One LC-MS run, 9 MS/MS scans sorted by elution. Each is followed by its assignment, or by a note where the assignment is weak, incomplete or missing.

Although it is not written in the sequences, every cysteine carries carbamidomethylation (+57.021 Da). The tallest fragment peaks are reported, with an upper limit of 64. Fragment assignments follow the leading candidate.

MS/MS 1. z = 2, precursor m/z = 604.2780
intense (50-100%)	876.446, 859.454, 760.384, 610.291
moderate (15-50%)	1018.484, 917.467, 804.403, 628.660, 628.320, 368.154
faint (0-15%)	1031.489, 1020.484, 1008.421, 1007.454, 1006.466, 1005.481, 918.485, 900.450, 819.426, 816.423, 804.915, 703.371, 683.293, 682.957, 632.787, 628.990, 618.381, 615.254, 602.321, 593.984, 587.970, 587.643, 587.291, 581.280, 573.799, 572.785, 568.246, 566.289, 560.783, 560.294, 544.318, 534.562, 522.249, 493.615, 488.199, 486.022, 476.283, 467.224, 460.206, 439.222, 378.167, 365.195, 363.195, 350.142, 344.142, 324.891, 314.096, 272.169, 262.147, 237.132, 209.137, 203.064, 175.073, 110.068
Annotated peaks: 262.147 y2+ +SR, 363.195 y3+ +T, 476.283 y4+ +I, 819.426 y7+ +VDE, 876.446 y8+ +G, 1005.481 y9+ +E, 203.064 b2+ +DS, 488.199 b5+ +EGV, 314.096 b3-H2O+, 175.073 a2+, 460.206 a5+
Top hit: DSEGVDEITSR
Chance of being right: 0.90
Monoisotopic mass: 1206.5364 Da
Error: +4.2 ppm
Protein's organism: Cuniculiplasma divulgatum

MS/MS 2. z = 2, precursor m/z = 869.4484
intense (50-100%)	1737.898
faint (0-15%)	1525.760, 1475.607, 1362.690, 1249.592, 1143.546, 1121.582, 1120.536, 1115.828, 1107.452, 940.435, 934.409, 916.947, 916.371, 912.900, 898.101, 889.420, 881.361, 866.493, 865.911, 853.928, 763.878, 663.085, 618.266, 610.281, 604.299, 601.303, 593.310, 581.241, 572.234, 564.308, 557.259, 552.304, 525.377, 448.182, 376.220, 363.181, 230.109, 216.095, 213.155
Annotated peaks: 363.181 y3+ +SEK, 1120.536 y11+, 1249.592 y12+ +E, 1362.690 y13+ +I, 1525.760 y14+ +Y, 376.220 b3+ +IVY
Top hit: IVYIENDATATAISEK
Chance of being right: 0.90
Monoisotopic mass: 1736.8832 Da
Error: -0.6 ppm
Protein's organism: Cuniculiplasma divulgatum

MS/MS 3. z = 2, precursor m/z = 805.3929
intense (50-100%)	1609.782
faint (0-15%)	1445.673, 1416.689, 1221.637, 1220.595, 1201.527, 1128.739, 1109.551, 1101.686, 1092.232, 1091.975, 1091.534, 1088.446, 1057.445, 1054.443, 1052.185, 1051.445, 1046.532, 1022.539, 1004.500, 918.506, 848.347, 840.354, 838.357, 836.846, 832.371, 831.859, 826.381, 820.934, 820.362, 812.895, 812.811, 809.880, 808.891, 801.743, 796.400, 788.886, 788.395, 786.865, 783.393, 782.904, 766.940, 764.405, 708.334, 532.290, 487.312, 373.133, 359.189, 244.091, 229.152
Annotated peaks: 918.506 y10+, 244.091 b3+ +DAG, 796.400 parent-H2O++, 1609.782 parent+
Top hit: DAGVDSFGVGTSIASAR
Chance of being right: 0.60

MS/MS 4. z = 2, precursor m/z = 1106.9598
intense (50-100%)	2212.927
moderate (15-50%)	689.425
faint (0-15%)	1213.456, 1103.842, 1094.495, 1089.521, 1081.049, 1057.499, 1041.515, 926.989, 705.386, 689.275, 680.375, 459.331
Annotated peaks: 2212.927 parent+
Top hit: AYSNGWYSDCVTADDFVDK
Chance of being right: 0.60

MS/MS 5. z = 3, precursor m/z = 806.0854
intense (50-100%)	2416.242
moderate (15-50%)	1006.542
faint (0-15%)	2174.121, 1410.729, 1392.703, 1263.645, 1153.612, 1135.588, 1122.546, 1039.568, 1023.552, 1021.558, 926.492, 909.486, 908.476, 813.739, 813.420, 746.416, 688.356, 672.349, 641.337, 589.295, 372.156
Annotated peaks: 746.416 y6+, 909.486 y7+ +Y, 1006.542 y8+ +P, 1135.588 y9+ +E, 1263.645 y10+ +Q, 2174.121 y18+, 926.492 b8+, 1039.568 b9+ +I, 1153.612 b10+ +N, 641.337 b11++ +Q, 1410.729 b12+ +E, 908.476 b8-H2O+, 1021.558 b9-H2O+, 1392.703 b12-H2O+, 2416.242 parent+, 372.156 int(NQE)
Top hit: ELESKPELINQEPYNSWLVK
Chance of being right: 0.90
Monoisotopic mass: 2415.2322 Da
Error: +0.9 ppm
Protein's organism: Cuniculiplasma divulgatum

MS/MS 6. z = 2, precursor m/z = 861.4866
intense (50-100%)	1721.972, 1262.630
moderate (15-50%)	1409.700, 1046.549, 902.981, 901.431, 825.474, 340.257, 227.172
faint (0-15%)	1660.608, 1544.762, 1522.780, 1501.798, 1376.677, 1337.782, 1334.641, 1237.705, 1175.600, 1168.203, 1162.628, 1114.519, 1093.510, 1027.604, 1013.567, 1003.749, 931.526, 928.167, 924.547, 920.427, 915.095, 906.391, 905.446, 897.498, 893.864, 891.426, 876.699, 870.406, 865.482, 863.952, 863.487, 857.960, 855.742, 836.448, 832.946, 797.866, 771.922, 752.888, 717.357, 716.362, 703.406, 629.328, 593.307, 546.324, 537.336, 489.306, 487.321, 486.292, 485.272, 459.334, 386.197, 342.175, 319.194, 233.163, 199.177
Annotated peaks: 486.292 y4+, 825.474 y7+ +PEI, 924.547 y8+ +V, 1237.705 y11+ +IEA, 386.197 b4+, 485.272 b5+ +V, 897.498 b9+, 1721.972 parent+
Top hit: GSQLVIEAVPEIPELK
Chance of being right: 0.90
Monoisotopic mass: 1720.9611 Da
Error: -1.4 ppm
Protein's organism: Cuniculiplasma divulgatum

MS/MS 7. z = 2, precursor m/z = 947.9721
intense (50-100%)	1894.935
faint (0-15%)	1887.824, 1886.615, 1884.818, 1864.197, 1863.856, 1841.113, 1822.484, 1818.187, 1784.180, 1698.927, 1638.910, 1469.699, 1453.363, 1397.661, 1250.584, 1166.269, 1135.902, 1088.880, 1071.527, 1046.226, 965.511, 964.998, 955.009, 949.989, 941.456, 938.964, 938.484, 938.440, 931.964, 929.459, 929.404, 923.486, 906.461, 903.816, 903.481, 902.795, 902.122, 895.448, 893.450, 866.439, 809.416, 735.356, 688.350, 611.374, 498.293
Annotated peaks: 735.356 y7+, 1250.584 y12+, 1397.661 y13+ +F, 498.293 b5+, 1071.527 b10-H2O+, 938.964 parent-H2O++, 1894.935 parent+
Top hit: EAILAFEESVASASDIDK
Chance of being right: 0.60

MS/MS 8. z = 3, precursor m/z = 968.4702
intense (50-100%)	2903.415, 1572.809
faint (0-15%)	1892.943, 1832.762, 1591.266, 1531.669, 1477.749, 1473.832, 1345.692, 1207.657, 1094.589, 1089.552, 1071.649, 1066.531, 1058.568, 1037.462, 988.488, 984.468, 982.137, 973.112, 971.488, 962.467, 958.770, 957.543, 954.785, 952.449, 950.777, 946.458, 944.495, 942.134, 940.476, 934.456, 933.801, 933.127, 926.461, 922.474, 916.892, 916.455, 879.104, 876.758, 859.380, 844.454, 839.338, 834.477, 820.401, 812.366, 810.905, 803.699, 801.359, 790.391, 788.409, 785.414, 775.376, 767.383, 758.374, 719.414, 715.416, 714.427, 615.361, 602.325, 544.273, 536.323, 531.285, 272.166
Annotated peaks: 1071.649 y9+, 536.323 y9++, 1531.669 b13+, 859.380 b14++ +W, 1832.762 b15+ +D, 916.892 b15++, 962.467 parent-H2O+++, 2903.415 parent+
Top hit: VIYNDHESELSDEWDPEIYPIIVK
Chance of being right: 0.60

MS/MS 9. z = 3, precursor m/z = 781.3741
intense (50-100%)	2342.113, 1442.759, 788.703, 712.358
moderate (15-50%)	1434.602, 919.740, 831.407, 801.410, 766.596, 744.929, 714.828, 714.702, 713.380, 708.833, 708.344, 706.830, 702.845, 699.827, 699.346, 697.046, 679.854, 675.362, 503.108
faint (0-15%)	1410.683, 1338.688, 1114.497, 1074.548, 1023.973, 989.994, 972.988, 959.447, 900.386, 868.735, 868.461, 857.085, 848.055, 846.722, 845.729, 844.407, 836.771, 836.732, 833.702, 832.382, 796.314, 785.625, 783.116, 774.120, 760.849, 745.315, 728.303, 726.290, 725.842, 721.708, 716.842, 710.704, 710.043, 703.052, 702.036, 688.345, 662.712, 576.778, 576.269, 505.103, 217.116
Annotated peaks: 801.410 y8+, 2342.113 parent+
Top hit: LGFDLVGFGCTTCIGNSGPLEK
Chance of being right: 0.60

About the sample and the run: The sample was taken from Cuniculiplasma divulgatum. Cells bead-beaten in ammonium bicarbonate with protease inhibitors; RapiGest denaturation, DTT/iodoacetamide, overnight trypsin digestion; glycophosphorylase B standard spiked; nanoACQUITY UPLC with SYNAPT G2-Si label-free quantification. The sample: strain: S5 (JCM 30642T); material: cells; medium: modified DSMZ medium 88. The digest was prepared with trypsin.